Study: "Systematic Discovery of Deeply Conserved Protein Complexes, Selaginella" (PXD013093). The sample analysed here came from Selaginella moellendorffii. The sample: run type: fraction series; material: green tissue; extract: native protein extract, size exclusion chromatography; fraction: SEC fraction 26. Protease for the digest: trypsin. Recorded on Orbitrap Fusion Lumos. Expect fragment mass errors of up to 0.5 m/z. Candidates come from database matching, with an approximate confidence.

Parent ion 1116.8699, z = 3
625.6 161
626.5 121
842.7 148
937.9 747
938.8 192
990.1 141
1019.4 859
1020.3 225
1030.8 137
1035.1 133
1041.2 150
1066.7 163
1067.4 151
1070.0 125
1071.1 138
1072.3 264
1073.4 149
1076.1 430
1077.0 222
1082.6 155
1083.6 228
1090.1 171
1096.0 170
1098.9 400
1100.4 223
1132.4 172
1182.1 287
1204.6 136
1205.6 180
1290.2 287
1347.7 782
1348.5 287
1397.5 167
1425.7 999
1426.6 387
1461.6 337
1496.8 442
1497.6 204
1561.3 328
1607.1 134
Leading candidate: NLEAAGVDSEVIIYPNN[Deamidated]GHAFMNSSDEAVKR (prob. 0.60); else NLEAAGVDSEVIIYPNNGHAFMN[Deamidated]SSDEAVKR (prob. 0.10); else NLEAAGVDSEVIIYPN[Deamidated]NGHAFMNSSDEAVKR (prob. 0.10)
Annotation (top candidate):
- 937.9: y17++
- 1019.4: y18++
- 1041.2: y29+++
- 1076.1: y19++
- 1132.4: y20++
- 1182.1: y21++
- 1290.2: y23++
- 1347.7: y24++
- 1397.5: y25++
- 1425.7: y26++
- 1461.6: y27++
- 1496.8: y28++
- 1561.3: y29++